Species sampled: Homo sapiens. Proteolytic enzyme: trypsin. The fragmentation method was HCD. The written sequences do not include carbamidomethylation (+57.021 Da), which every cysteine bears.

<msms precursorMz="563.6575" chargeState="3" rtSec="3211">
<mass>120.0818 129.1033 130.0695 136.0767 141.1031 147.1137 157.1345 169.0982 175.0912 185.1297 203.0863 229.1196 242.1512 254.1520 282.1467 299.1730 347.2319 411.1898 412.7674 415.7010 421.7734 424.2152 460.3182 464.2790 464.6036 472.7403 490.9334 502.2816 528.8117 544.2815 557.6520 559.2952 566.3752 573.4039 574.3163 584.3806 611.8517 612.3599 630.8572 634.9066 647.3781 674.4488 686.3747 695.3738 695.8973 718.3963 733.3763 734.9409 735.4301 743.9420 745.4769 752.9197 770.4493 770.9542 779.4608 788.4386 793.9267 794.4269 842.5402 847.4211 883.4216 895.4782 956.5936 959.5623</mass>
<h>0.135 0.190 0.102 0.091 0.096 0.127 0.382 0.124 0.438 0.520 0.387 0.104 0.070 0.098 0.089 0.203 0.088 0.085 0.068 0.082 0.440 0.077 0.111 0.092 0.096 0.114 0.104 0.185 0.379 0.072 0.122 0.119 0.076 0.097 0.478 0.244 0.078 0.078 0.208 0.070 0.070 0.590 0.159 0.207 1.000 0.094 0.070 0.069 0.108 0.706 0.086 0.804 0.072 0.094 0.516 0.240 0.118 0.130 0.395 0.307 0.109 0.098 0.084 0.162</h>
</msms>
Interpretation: MASMKLANPATLLSLK
Certainty: firm
PTMs: none; Molecular formula: C74H133N19O21S2; Calculated monoisotopic mass: 1687.9365 Da; Intensity explained: 52%; Bonds covered: 11 of 15; Protein: SHC-transforming protein 4 (SHC4, Q6S5L8); Stretches of unproven order: S3-M4, K5-A7, S14-L15
Peak identities: 129.1033 is y1-H2O; 141.1031 is int(PA-CO); 147.1137 is y1; 157.1345 is int(LA-CO); 169.0982 is int(PA); 175.0912 is a2; 185.1297 is int(LA); 203.0863 is b2; 299.1730 is int(LAN); 347.2319 is y3; 412.7674 is y8-H2O^2+; 415.7010 is b8-NH3^2+; 421.7734 is y8^2+; 424.2152 is b8^2+; 460.3182 is y4; 472.7403 is b9^2+; 557.6520 is parent-H2O^3+; 573.4039 is y5; 634.9066 is y12^2+; 674.4488 is y6; 733.3763 is b7; 734.9409 is y14-H2O^2+; 735.4301 is y14-NH3^2+; 743.9420 is y14^2+; 770.4493 is y15-H2O^2+; 770.9542 is y15-NH3^2+; 779.4608 is y15^2+; 842.5402 is y8; 847.4211 is b8; 956.5936 is y9